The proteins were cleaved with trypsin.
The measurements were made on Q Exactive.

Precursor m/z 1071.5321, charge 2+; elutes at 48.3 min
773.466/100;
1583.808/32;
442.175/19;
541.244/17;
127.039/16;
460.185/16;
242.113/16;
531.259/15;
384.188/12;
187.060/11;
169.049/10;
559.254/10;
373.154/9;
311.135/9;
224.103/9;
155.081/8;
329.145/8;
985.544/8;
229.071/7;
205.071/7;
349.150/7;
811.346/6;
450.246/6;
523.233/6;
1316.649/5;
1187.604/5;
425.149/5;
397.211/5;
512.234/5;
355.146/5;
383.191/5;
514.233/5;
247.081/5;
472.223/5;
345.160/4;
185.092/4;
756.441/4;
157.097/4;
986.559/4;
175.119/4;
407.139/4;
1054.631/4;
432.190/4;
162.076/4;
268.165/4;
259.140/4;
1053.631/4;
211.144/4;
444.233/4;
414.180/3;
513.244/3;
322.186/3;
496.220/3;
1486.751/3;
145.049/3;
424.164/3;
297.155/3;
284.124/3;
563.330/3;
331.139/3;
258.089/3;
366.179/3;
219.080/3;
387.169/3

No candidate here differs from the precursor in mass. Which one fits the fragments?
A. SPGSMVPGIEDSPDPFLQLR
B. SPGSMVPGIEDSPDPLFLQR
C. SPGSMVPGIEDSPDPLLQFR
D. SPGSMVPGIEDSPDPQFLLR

It is C, SPGSMVPGIEDSPDPLLQFR.

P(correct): 0.99
Annotation: 175.119 y(1), 322.186 y(2), 450.246 y(3), 563.330 y(4), 773.466 y(6), 985.544 y(8), 1187.604 y(10), 1316.649 y(11), 1486.751 y(13), 1583.808 y(14), 185.092 b(2), 242.113 b(3), 329.145 b(4), 460.185 b(5), 559.254 b(6), 756.441 y(6)-NH3, 224.103 b(3)-H2O, 311.135 b(4)-H2O, 442.175 b(5)-H2O, 541.244 b(6)-H2O, 157.097 a(2), 432.190 a(5), 531.259 a(6), 155.081 internal PG, 211.144 internal PL, 219.080 internal SM, 268.165 internal PGI, 373.154 internal PGSM, 397.211 internal PGIE, 472.223 internal PGSMV, 512.234 internal PGIED